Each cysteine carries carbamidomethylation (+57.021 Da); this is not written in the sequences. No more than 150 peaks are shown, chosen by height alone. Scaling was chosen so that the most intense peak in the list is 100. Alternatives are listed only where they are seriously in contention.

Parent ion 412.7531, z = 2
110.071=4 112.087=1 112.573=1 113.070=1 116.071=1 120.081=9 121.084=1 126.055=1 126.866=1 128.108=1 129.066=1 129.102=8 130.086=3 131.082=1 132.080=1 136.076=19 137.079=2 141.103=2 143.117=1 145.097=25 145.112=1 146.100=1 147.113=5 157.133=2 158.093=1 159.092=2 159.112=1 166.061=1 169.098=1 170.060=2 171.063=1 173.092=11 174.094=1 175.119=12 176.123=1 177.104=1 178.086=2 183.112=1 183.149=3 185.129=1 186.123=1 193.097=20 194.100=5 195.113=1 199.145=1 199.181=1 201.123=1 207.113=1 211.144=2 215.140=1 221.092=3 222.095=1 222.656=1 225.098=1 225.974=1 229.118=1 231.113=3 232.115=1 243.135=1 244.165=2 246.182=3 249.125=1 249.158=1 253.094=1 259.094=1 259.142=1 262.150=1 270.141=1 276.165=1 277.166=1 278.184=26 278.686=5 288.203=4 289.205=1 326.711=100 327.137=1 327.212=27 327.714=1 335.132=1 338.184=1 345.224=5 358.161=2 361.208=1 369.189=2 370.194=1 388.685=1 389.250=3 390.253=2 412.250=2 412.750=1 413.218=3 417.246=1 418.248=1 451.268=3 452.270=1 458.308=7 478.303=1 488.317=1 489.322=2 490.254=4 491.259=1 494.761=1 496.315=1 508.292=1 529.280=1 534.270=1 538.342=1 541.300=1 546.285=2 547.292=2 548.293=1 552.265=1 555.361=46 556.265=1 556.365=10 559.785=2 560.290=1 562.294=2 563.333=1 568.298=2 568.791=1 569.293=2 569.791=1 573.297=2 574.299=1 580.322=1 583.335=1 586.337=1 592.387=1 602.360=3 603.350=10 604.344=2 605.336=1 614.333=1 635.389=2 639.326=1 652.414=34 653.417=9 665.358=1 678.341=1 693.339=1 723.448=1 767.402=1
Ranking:
1. TAPPLVAR [secure, 99%]
Chemical formula: C37H65N11O10
Calculated monoisotopic mass: 823.4916 Da
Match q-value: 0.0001
Residues whose order the peaks leave open: V6-A7
Fragment ions: y1 = 175.119, y3 = 345.224, y4 = 458.308, y5 = 555.361, y5++ = 278.184, y6 = 652.414, y6++ = 326.711, y7 = 723.448, b2 = 173.092, y1-NH3 = 158.093, y3-H2O = 327.212, y6-NH3 = 635.389, a2 = 145.097, parent++ = 412.750, int. AP-CO = 141.103, int. AP = 169.098, int. PL-CO = 183.149, int. PP = 195.113, int. PL = 211.144, int. PPLVA = 478.303, imm(R-NH3) = 112.087, a2 M+1 = 146.100, b2 M+1 = 174.094, y1 M+1 = 176.123, y5++ M+1 = 278.686, y5 M+1 = 556.365, y6 M+1 = 653.417
Probable second peptide in the scan: GYNVLTR/2 at m/z 411.73, with b2 = 221.092, y2 = 276.165, b3 = 335.132, y3 = 389.250, y4 = 488.317, y5 = 602.360

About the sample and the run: Sample source (organism): Scophthalmus maximus. Peptides were produced with trypsin as the protease. Instrument and fragmentation method: Q Exactive HF, HCD.